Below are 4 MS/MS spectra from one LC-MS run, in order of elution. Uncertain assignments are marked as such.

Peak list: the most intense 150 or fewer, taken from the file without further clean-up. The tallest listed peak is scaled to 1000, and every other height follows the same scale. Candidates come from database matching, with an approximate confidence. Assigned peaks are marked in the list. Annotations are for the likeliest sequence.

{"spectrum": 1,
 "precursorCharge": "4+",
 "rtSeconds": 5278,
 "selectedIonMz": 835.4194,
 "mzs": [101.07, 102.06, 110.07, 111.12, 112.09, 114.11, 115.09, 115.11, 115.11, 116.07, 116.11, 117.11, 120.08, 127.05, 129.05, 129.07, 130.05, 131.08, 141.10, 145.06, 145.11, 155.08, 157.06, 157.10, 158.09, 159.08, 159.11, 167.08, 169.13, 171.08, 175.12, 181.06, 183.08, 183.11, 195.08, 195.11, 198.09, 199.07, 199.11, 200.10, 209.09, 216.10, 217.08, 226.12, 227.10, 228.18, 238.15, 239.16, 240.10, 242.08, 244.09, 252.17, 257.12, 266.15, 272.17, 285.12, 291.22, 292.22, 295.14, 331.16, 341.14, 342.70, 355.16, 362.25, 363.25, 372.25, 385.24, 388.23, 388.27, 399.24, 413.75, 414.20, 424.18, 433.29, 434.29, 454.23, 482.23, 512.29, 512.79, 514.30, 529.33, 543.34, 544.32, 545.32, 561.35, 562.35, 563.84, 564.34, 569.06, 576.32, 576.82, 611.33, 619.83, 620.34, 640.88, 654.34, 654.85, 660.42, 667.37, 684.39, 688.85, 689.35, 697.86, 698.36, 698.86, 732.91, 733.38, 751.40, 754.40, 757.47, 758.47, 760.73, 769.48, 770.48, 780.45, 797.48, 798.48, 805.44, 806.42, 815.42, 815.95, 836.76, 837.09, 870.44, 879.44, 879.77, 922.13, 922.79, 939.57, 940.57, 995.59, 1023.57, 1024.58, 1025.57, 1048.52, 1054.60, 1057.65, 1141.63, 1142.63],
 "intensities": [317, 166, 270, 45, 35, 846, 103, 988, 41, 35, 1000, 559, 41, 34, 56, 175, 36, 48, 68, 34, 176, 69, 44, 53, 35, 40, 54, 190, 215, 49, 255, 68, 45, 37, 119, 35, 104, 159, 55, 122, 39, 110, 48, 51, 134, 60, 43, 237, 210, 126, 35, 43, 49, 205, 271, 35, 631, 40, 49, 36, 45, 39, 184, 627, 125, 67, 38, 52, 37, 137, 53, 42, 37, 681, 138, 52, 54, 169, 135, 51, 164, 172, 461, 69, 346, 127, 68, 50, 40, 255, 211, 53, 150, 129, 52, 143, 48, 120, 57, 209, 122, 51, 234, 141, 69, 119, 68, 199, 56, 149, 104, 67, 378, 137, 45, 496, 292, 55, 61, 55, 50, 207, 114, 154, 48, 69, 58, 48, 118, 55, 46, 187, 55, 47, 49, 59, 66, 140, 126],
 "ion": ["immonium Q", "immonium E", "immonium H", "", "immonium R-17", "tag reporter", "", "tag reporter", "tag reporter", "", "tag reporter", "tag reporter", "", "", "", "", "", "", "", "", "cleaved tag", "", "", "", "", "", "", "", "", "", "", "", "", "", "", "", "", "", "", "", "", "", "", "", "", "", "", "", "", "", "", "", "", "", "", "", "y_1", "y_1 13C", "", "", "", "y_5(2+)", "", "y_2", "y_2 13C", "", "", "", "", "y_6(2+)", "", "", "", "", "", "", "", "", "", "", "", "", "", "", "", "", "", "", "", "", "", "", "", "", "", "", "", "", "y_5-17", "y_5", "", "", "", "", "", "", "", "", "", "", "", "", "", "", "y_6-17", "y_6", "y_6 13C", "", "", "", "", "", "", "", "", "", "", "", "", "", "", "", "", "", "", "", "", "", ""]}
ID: [iTRAQ4plex]-WGRT[Phospho]ALHRGAVTGHEEC[Carbamidomethyl]VDALLQHGAK[iTRAQ4plex] via the M+1 peak, 35%; [iTRAQ4plex]-WGRTALHRGAVT[Phospho]GHEEC[Carbamidomethyl]VDALLQHGAK[iTRAQ4plex] via the M+1 peak, 25%

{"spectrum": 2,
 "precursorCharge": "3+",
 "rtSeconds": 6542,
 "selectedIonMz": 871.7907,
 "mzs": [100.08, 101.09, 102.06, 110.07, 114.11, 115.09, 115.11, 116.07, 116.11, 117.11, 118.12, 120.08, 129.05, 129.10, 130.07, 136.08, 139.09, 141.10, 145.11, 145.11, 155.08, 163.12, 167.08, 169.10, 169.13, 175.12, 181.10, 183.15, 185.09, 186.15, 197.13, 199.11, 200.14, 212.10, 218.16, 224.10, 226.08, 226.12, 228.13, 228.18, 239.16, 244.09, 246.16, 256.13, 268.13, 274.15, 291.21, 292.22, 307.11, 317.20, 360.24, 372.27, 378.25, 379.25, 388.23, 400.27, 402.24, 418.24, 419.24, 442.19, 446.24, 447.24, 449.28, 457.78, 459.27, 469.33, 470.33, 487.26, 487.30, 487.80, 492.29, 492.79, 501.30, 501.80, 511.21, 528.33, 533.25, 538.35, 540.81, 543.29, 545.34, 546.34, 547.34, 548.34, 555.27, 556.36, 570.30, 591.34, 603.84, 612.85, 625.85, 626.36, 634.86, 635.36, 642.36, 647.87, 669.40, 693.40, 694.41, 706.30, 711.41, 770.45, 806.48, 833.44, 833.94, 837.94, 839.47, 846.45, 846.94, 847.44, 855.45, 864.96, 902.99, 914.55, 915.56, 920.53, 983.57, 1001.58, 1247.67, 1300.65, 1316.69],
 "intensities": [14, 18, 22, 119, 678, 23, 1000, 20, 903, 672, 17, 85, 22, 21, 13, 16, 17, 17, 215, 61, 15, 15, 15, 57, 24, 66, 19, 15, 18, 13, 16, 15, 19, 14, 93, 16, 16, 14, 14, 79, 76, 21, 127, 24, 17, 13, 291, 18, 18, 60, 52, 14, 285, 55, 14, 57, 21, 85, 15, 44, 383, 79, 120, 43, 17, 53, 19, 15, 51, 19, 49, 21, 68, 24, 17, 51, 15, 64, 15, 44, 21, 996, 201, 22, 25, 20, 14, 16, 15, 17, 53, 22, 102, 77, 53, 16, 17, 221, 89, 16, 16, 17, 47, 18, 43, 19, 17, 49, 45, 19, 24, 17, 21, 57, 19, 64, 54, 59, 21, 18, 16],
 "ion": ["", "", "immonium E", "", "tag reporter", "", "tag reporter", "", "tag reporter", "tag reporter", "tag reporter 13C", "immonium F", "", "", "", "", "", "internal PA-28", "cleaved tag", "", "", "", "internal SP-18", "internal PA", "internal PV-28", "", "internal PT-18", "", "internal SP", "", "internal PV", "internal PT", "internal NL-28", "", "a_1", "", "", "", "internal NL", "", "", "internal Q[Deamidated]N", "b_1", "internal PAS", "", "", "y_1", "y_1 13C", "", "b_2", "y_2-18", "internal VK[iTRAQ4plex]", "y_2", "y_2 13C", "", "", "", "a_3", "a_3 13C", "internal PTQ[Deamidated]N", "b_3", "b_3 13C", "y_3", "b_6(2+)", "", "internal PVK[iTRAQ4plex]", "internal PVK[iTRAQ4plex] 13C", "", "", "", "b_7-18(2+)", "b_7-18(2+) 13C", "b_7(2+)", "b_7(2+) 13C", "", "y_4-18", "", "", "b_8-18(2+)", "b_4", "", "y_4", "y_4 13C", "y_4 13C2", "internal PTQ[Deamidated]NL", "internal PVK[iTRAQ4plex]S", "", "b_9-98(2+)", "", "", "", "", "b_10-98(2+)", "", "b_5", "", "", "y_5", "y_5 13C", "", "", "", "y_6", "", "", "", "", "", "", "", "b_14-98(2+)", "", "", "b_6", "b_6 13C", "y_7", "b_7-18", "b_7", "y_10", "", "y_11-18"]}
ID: [iTRAQ4plex]-TAEPVK[iTRAQ4plex]SPT[Phospho]SPTQ[Deamidated]NLFPASK[iTRAQ4plex], 55%; [iTRAQ4plex]-TAEPVK[iTRAQ4plex]SPT[Phospho]SPTQN[Deamidated]LFPASK[iTRAQ4plex], 20%; [iTRAQ4plex]-TAEPVK[iTRAQ4plex]SPT[Phospho]SPTQNLFPASK[iTRAQ4plex] via the M+1 peak, 5%

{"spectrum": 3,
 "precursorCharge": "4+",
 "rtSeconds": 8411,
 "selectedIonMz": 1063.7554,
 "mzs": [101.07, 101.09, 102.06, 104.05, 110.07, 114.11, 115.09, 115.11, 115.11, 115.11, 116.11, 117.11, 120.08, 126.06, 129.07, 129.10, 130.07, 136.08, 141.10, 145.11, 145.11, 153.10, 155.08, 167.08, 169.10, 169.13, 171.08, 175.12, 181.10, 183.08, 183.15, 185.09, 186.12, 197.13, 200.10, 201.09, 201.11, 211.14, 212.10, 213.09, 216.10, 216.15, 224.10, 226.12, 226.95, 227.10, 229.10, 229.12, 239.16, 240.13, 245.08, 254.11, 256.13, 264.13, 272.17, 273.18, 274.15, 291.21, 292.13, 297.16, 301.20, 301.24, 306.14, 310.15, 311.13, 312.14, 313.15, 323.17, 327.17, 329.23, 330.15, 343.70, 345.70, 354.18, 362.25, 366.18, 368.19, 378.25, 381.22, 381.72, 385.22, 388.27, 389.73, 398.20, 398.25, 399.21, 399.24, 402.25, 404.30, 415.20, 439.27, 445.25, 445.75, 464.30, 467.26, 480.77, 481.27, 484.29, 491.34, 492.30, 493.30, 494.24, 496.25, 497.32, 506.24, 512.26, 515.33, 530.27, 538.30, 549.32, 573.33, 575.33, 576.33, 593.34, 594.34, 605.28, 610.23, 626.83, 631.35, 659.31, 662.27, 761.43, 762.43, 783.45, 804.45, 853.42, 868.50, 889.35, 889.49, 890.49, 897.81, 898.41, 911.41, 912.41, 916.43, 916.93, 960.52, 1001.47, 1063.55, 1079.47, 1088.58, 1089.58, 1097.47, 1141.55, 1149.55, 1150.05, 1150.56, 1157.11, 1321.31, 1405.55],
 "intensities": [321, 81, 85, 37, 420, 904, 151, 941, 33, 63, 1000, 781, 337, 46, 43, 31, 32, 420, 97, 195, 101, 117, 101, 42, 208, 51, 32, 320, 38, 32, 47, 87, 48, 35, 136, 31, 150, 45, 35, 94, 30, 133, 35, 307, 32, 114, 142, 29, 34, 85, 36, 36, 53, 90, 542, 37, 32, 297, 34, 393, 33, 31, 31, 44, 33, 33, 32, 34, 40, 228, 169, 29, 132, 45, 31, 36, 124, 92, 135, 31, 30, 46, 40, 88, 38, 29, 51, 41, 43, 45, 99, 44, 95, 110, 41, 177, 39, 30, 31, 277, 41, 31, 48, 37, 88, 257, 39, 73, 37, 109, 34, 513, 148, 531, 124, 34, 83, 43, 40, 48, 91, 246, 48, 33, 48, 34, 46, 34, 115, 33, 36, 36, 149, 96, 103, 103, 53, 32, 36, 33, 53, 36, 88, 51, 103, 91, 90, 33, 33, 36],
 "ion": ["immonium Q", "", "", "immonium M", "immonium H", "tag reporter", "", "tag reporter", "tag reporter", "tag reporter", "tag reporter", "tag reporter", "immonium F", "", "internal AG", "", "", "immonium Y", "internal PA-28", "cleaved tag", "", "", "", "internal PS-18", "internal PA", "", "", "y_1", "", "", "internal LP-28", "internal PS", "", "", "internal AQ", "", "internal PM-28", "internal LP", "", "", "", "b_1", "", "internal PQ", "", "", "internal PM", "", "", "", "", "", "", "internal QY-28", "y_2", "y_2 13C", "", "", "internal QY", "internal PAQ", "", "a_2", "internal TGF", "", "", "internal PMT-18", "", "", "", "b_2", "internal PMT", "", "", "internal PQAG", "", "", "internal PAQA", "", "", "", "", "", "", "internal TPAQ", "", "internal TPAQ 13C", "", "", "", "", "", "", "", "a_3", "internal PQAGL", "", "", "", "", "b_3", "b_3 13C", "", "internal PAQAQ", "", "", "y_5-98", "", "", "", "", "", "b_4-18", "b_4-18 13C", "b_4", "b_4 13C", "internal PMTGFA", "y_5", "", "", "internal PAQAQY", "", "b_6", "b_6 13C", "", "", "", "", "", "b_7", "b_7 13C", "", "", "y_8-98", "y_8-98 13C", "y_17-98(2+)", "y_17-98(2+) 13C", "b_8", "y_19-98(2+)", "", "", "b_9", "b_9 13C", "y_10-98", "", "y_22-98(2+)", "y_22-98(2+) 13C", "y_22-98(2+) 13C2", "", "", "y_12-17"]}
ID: [iTRAQ4plex]-AIYTPAQAQYPMTGFAPQAGLPSHSVQVADHFDGNS[Phospho]PR via the M+1 peak, 90%
Mods: an iTRAQ 4-plex tag on the N-terminus and phosphorylation on S36

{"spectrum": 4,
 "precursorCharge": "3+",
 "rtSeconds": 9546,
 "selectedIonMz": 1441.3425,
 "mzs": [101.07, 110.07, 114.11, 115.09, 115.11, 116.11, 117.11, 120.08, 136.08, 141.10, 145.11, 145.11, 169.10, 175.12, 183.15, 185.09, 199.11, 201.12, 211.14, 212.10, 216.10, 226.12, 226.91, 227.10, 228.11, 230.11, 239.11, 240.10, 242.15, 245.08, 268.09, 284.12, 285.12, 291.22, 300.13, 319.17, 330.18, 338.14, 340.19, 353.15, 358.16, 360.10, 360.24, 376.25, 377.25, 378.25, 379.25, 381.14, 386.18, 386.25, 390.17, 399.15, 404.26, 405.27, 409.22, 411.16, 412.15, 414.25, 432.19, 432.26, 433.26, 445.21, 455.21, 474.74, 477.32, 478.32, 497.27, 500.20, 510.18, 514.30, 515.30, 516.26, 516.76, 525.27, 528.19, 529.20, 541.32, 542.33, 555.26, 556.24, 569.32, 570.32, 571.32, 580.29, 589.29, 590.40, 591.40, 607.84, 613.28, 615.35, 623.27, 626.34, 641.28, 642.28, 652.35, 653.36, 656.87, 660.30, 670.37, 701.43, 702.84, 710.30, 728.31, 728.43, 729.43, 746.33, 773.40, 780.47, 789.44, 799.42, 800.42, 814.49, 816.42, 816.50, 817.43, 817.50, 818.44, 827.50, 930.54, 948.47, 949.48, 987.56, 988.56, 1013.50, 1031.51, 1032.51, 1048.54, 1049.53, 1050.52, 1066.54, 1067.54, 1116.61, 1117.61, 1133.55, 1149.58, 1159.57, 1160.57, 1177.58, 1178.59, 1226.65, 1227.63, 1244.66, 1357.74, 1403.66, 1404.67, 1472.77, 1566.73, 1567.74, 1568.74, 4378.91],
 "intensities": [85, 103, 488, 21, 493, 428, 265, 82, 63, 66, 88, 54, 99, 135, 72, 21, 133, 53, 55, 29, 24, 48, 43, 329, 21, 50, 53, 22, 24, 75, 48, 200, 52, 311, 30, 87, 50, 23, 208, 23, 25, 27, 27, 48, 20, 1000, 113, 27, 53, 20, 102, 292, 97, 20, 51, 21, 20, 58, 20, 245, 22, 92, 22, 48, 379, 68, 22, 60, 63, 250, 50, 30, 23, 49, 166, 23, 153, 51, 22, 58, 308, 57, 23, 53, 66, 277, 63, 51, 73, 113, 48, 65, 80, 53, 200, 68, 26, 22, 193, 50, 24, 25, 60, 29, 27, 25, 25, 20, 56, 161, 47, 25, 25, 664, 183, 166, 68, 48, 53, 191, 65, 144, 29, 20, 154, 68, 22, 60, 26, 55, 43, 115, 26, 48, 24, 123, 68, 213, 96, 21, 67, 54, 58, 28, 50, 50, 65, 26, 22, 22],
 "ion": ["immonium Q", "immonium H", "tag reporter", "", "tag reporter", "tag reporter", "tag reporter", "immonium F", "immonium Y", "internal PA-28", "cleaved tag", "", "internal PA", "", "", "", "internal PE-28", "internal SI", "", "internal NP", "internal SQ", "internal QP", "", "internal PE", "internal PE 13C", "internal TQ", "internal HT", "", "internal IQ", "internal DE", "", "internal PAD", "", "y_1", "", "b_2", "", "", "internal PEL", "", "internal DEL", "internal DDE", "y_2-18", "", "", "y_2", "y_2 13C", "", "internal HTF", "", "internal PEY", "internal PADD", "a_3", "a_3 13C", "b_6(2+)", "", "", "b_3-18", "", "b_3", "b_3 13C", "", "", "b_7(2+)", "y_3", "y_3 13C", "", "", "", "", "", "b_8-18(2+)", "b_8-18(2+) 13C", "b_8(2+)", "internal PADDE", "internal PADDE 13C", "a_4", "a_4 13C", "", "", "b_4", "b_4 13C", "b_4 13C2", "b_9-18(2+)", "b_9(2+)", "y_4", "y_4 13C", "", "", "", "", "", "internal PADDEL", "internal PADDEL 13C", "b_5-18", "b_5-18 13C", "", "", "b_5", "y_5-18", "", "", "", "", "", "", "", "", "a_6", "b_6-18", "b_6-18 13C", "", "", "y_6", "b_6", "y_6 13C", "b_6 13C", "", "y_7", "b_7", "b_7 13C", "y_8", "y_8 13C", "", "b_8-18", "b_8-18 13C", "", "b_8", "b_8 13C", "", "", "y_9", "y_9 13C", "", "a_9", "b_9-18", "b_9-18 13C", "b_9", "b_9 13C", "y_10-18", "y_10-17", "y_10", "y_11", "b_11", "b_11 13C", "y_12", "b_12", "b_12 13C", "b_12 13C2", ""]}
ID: [iTRAQ4plex]-SSIHTFMTQPEYPADDELSQS[Phospho]FLDIQEGNPELVSK[iTRAQ4plex] via the M+1 peak, 45%; [iTRAQ4plex]-SSIHTFMTQPEYPADDELS[Phospho]QSFLDIQEGNPELVSK[iTRAQ4plex] via the M+1 peak, 45%
Taxon: Mus musculus

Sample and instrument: organism=Mus musculus. The peptides result from digestion with trypsin. Which instrument? Q Exactive.